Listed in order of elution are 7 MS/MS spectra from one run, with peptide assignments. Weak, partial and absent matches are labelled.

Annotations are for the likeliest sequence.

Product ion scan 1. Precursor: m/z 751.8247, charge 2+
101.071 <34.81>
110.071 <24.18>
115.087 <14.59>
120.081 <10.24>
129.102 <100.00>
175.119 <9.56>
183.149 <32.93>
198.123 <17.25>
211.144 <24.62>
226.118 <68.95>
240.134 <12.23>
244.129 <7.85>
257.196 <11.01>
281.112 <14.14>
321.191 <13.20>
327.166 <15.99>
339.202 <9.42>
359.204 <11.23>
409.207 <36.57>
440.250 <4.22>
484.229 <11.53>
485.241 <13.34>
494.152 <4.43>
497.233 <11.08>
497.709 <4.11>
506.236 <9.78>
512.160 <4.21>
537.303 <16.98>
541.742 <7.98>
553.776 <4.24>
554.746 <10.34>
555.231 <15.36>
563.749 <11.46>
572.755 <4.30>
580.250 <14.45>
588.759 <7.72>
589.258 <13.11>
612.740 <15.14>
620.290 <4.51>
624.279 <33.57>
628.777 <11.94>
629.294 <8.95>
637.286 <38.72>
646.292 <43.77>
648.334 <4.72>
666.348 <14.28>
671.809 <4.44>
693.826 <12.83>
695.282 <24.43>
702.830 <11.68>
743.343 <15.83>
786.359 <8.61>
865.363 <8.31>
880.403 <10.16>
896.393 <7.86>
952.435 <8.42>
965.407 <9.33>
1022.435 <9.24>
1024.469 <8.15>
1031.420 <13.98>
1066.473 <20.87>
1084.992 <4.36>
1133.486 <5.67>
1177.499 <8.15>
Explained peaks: y2 (281.11) | y3 (409.21) | y4 (537.30) | y5 (666.35) | y7 (896.39) | y11++ (695.28) | b2 (211.14) | b3 (339.20) | b4 (440.25) | y5-H2O (648.33) | y9-H3PO4 (1066.47) | y11-H3PO4++ (646.29) | b3-H2O (321.19) | b11-H3PO4++ (620.29) | a2 (183.15) | parent-H3PO4++ (702.83) | internal-PQT (327.17) | Q immonium (101.07) | F immonium (120.08)
Putative peptide: LPQTS[Phospho]DDEKKDF [very strong, 98%]

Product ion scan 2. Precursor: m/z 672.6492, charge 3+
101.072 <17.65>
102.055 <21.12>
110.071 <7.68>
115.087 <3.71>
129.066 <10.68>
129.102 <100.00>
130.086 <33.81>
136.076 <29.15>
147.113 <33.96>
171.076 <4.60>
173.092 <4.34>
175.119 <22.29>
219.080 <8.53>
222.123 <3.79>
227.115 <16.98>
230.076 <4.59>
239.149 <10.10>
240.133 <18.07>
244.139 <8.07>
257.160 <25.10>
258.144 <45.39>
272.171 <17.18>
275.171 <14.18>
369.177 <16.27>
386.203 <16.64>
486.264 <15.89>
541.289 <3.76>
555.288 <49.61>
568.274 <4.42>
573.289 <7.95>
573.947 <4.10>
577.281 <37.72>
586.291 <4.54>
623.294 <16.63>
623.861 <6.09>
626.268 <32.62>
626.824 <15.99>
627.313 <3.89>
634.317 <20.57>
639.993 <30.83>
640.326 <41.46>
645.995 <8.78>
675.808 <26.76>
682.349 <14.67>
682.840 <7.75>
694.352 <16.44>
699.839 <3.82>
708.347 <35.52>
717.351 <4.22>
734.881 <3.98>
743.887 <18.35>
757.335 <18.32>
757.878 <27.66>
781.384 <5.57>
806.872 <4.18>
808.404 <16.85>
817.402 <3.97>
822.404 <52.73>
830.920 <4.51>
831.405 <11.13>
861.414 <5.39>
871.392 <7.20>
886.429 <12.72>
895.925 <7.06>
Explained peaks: y1 (147.11) | y2 (275.17) | y11++ (682.35) | b2 (244.14) | b4 (486.26) | b10++ (626.27) | b11++ (675.81) | b12++ (757.34) | b13++ (806.87) | b14++ (871.39) | y1-H2O (129.10) | y1-NH3 (130.09) | y2-H2O (257.16) | y2-NH3 (258.14) | y3-H2O (386.20) | b2-NH3 (227.12) | b5-H3PO4 (555.29) | b7-H3PO4 (781.38) | b10-H3PO4++ (577.28) | b11-H3PO4++ (626.82) | b12-H3PO4++ (708.35) | b13-H3PO4++ (757.88) | b14-H3PO4++ (822.40) | b15-H3PO4++ (886.43) | parent-H3PO4+++ (639.99) | Q immonium (101.07) | E immonium (102.06) | Y immonium (136.08) | parent-H3PO4+++ iso1 (640.33)
Putative peptide: SRIES[Phospho]PERTDVYVEQK [strong, 90%]

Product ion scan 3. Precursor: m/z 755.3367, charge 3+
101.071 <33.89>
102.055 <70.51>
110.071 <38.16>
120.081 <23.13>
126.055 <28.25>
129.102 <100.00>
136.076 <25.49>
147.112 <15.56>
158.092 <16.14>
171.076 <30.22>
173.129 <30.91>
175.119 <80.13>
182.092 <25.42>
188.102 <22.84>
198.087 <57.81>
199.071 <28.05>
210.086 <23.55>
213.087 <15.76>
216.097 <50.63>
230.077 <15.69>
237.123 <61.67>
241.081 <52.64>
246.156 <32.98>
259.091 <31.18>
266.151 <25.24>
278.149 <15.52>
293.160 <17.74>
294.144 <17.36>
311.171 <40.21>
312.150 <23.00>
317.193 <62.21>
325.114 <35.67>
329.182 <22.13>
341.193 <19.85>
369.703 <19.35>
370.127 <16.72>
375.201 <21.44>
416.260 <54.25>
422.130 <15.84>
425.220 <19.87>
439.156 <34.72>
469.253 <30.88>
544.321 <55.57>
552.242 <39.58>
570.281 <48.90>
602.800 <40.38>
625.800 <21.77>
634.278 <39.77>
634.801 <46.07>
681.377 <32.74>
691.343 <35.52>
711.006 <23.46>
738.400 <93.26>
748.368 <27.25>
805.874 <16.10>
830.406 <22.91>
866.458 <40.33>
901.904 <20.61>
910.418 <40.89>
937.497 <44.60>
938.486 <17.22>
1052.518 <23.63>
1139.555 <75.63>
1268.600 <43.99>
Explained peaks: y1 (175.12) | y2 (246.16) | y3 (317.19) | y4 (416.26) | y5 (544.32) | y6 (681.38) | y6++ (341.19) | y7 (738.40) | y7++ (369.70) | y8 (866.46) | y9 (937.50) | y9++ (469.25) | y10 (1052.52) | y11 (1139.56) | y11++ (570.28) | y12 (1268.60) | y12++ (634.80) | y13++ (691.34) | y14++ (748.37) | y15++ (805.87) | b2 (216.10) | b3 (329.18) | y1-NH3 (158.09) | y8-NH3++ (425.22) | y12-H2O++ (625.80) | b2-H2O (198.09) | b2-NH3 (199.07) | b3-H2O (311.17) | b3-NH3 (312.15) | a1 (101.07) | a2 (188.10) | internal-DN (230.08) | internal-LSS[Phospho]A (439.16) | E immonium (102.06) | H immonium (110.07)
Putative peptide: QSLSS[Phospho]ADNLESDAQGHQVAAR [moderate, 65%]; or QSLS[Phospho]SADNLESDAQGHQVAAR [very weak, 35%]
These differ only in where the modification sits.

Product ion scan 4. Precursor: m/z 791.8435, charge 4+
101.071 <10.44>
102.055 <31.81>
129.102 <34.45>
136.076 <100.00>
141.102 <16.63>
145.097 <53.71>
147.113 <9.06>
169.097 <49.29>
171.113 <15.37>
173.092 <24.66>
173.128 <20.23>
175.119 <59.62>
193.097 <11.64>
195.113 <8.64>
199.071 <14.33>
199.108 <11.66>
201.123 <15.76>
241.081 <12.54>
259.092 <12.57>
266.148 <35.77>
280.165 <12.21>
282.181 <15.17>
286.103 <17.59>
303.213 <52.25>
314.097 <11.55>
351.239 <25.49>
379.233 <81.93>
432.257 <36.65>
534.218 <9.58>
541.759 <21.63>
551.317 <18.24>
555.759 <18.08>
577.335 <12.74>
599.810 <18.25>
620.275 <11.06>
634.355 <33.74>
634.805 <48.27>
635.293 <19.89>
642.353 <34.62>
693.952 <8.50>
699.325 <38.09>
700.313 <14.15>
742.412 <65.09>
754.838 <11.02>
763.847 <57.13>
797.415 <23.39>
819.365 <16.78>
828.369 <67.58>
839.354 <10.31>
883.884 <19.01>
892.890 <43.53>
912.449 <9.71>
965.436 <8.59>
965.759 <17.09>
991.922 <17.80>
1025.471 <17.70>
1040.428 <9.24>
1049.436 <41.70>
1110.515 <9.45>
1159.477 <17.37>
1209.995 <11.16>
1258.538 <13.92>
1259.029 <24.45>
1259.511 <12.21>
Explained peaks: y1 (175.12) | y2 (303.21) | y3 (432.26) | y8 (1025.47) | y10++ (634.81) | y11++ (699.33) | y12++ (763.85) | y13++ (828.37) | y14++ (892.89) | b2 (173.09) | b6 (551.32) | y12-H2O++ (754.84) | y13-H2O++ (819.37) | y14-H2O++ (883.88) | y16-H3PO4++ (991.92) | y17-H3PO4++ (1049.44) | y19-H3PO4++ (1159.48) | y20-H3PO4++ (1210.00) | y21-H3PO4++ (1258.54) | a2 (145.10) | internal-AP-CO (141.10) | internal-AP (169.10) | internal-PT-CO (171.11) | internal-PP (195.11) | internal-PT (199.11) | internal-EE-H2O (241.08) | internal-EE (259.09) | internal-APP (266.15) | internal-PAL (282.18) | internal-PPAL (379.23) | internal-PTGYD (534.22) | internal-PPALPT (577.34) | E immonium (102.06) | Y immonium (136.08) | y21-H3PO4++ iso1 (1259.03)
Putative peptide: TAPPALPTGYDS[Phospho]EEEEESRPMSYDEKR [very strong, 99%]

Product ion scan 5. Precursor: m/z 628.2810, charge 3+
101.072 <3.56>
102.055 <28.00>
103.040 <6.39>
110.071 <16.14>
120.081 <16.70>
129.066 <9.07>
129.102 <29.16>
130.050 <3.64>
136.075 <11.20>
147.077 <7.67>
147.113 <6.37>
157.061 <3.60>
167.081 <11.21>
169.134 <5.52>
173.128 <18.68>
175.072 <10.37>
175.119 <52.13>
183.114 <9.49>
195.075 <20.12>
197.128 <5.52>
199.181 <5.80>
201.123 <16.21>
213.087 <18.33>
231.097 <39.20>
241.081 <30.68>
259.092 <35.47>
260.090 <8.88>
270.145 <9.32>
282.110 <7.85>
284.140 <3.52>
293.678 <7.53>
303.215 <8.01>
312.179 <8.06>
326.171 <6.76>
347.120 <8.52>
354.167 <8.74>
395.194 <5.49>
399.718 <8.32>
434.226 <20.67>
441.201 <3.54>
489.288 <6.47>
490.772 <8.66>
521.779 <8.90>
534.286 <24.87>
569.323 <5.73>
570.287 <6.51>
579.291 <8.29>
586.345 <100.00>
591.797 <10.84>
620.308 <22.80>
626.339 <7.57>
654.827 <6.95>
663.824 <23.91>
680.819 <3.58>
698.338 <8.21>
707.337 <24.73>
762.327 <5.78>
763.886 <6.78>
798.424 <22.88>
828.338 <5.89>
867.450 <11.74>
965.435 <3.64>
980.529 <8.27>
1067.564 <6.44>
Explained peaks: y1 (175.12) | y2 (303.22) | y3 (489.29) | y4 (586.35) | y4++ (293.68) | y6 (798.42) | y6++ (399.72) | y7 (965.44) | b2 (259.09) | y4-NH3 (569.32) | y7-H3PO4 (867.45) | y7-H3PO4++ (434.23) | y8-H3PO4 (980.53) | y8-H3PO4++ (490.77) | y9-H3PO4 (1067.56) | y9-H3PO4++ (534.29) | y10-H3PO4++ (591.80) | y11-H3PO4++ (620.31) | y12-H3PO4++ (663.82) | y13-H3PO4++ (707.34) | y14-H3PO4++ (763.89) | b2-H2O (241.08) | b3-H2O (354.17) | b4-H2O (441.20) | a1 (102.06) | a2 (231.10) | internal-SS-CO (147.08) | internal-SS-H2O (157.06) | internal-LS-CO (173.13) | internal-SS (175.07) | internal-LS-H2O (183.11) | internal-LS (201.12) | internal-PD (213.09) | internal-PW (284.14) | internal-SSGD (347.12)
Putative peptide: EELSSGDSLS[Phospho]PDPWKR [very strong, 99%]

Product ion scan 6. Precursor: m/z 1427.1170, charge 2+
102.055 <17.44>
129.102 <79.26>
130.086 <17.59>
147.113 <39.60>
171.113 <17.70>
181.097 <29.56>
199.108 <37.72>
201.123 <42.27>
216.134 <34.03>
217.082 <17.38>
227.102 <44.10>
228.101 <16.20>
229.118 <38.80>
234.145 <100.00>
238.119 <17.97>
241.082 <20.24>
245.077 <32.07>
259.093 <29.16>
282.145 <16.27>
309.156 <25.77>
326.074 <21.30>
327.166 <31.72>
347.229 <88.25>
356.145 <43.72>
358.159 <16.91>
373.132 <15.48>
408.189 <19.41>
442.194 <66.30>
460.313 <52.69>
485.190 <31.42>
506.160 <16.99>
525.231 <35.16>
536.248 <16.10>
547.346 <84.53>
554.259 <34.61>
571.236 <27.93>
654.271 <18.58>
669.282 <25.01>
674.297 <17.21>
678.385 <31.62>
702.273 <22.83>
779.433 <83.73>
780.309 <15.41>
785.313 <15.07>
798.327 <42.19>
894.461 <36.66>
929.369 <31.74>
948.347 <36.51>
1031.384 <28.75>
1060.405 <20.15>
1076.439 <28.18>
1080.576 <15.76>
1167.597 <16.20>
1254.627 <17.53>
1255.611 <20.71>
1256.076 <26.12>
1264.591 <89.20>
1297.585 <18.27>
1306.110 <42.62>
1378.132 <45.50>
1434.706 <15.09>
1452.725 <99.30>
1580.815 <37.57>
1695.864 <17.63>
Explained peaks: y1 (147.11) | y2 (234.15) | y3 (347.23) | y4 (460.31) | y5 (547.35) | y6 (678.39) | y7 (779.43) | y8 (894.46) | y11 (1167.60) | y12 (1254.63) | y14 (1452.73) | y15 (1580.82) | y23++ (1264.59) | b3 (326.07) | y1-H2O (129.10) | y1-NH3 (130.09) | y2-H2O (216.13) | y14-H2O (1434.71) | y23-NH3++ (1256.08) | y24-H3PO4++ (1306.11) | b3-H3PO4 (228.10) | b5-H2O (506.16) | b6-H3PO4 (554.26) | b7-H3PO4 (669.28) | b8-H3PO4 (798.33) | b9-H3PO4 (929.37) | b10-H3PO4 (1060.41) | parent-H3PO4++ (1378.13) | internal-PT-CO (171.11) | internal-PT-H2O (181.10) | internal-PT (199.11) | internal-SL (201.12) | internal-DT (217.08) | internal-DE (245.08) | internal-PTQ-H2O (309.16) | internal-PTQ (327.17) | internal-QDE (373.13) | internal-PTQD (442.19) | internal-PTQDE (571.24) | internal-PTQDEM (702.27) | E immonium (102.06)
Putative peptide: SGT[Phospho]PTQDEMMDKPTSSSVDTMSLLSK [strong, 95%]; or S[Phospho]GTPTQDEMMDKPTSSSVDTMSLLSK [very weak, 5%]
These differ only in where the modification sits.

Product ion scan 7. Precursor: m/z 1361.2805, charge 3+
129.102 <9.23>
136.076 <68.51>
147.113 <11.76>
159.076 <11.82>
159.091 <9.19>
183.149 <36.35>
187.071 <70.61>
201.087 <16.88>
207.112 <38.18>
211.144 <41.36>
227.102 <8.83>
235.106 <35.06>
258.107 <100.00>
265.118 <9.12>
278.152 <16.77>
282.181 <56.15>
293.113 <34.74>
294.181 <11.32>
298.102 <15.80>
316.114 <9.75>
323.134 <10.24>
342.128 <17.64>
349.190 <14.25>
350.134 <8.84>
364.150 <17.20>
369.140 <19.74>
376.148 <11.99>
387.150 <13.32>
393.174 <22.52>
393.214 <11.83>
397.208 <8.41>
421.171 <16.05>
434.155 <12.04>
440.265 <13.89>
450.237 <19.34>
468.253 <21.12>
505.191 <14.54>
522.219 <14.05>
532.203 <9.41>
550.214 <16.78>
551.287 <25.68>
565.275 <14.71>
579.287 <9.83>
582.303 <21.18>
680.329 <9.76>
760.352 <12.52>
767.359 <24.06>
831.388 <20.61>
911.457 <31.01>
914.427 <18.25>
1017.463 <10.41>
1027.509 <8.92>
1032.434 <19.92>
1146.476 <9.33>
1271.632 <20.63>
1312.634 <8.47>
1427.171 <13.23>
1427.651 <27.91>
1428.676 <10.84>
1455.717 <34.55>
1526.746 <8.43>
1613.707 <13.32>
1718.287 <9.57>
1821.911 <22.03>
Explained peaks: y1 (147.11) | y2 (278.15) | y3 (349.19) | y4 (450.24) | y5 (551.29) | y6 (680.33) | y7 (767.36) | y8 (914.43) | y9 (1027.51) | y11 (1271.63) | y13 (1455.72) | y14 (1526.75) | y17 (1821.91) | y17++ (911.46) | y32++ (1718.29) | b2 (187.07) | b3 (258.11) | b4 (421.17) | b5 (550.21) | b7 (760.35) | b8 (831.39) | b9 (1017.46) | y1-H2O (129.10) | y10-NH3++ (579.29) | y28-H3PO4++ (1427.17) | b5-H2O (532.20) | a2 (159.08) | a4 (393.17) | a5 (522.22) | internal-PL-CO (183.15) | internal-EA (201.09) | internal-AY-CO (207.11) | internal-PL (211.14) | internal-EP (227.10) | internal-AY (235.11) | internal-YE-CO (265.12) | internal-PLA (282.18) | internal-YE (293.11) | internal-EAY (364.15) | internal-PLAWN (582.30) | Y immonium (136.08) | W immonium (159.09)
Putative peptide: GEAYEPLAWNPEES[Phospho]TGGPHSAPPTAPSPFLFSETTAMK [weak, 45%]; or GEAYEPLAWNPEESTGGPHS[Phospho]APPTAPSPFLFSETTAMK [very weak, 25%]; or GEAYEPLAWNPEEST[Phospho]GGPHSAPPTAPSPFLFSETTAMK [very weak, 25%]
These differ only in where the modification sits.

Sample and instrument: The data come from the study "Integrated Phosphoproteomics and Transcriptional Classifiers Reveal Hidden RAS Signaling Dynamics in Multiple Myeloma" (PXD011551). Sample source (organism): Homo sapiens. Conditions of this sample: health: multiple myeloma; strain: AMO-1; extract: phosphopeptide enrichment (Fe3+-IMAC). Proteolysis: trypsin. These are HCD spectra acquired on Q Exactive Plus.